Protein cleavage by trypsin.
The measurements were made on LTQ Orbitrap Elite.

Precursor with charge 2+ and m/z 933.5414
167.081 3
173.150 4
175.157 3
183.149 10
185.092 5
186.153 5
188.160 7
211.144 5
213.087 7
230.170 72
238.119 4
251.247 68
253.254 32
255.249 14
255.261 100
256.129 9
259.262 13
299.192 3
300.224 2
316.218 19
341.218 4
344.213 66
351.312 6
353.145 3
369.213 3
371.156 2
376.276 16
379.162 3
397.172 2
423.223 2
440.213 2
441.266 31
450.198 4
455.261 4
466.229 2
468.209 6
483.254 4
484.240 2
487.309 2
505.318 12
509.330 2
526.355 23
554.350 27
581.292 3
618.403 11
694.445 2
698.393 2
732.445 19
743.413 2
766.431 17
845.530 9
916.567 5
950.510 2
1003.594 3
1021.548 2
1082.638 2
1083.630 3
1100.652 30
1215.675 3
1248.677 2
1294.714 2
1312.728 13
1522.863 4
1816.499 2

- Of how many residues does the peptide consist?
  It has 13 residues.

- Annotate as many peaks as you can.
  PS-18 internal = 167.081, PL-28 internal = 183.149, PS internal = 185.092, PL internal = 211.144, PD internal = 213.087, whole tag = 230.170, PSA-18 internal = 238.119, PSA internal = 256.129, a1 = 316.218, INL internal = 341.218, b1 = 344.213, PSAI internal = 369.213, DPSA internal = 371.156, y1 = 376.276, PDPS internal = 397.172, PLPD internal = 423.223, b2 = 441.266, PDPSA internal = 468.209, PSAIN internal = 483.254, y2-18 = 487.309, y2 = 505.318, a3 = 526.355, b3 = 554.350, PDPSAI internal = 581.292, y3 = 618.403, y4 = 732.445, b5 = 766.431, y5 = 845.530, y6 = 916.567, b7 = 950.510, y7 = 1003.594, b8 = 1021.548, y8-18 = 1082.638, y8-17 = 1083.630, y8 = 1100.652, y9 = 1215.675, b10 = 1248.677, y10-18 = 1294.714, y10 = 1312.728, y12 = 1522.863

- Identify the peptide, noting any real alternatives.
  (+229.16)-NPLPDPSAINLEK(+229.16)
Estimated probability: 99%
Other contenders: -

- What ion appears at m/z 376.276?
  The signal at m/z 376.276 is annotated y1: the last residue (K), charge 1+.

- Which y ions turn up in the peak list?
  y1, y2, y3, y4, y5, y6, y7, y8, y9, y10 and y12.